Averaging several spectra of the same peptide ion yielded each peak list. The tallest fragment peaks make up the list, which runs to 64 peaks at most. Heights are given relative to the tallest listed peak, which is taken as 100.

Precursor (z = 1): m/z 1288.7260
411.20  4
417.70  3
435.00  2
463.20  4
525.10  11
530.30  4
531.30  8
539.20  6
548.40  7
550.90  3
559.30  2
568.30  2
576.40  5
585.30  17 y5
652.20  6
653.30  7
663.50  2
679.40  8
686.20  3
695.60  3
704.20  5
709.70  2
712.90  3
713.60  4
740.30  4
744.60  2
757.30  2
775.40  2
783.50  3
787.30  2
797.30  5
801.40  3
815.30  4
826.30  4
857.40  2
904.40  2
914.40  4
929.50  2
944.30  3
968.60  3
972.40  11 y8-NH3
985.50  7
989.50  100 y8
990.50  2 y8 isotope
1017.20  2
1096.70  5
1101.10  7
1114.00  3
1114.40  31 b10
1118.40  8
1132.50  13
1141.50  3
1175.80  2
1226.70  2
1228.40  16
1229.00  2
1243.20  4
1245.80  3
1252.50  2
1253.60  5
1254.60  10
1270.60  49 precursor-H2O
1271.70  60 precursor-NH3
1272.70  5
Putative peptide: LGEYLKPLAER
Conf.: 0.99
Elemental formula: C59H97N15O17; Calculated monoisotopic mass: 1287.7187 Da; Cleavages seen: 3 of 10; Source protein: Glycerol dehydrogenase (gldA, P0A9S5); Protein positions: 21-31; Taxon: Escherichia coli; Order not shown by the fragments: L1-E3, Y4-K6, P7-E10

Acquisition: In terms of species, the sample is from Escherichia coli. Peptide fragmentation: CID. The fragment scans are low resolution (about ±0.5 m/z).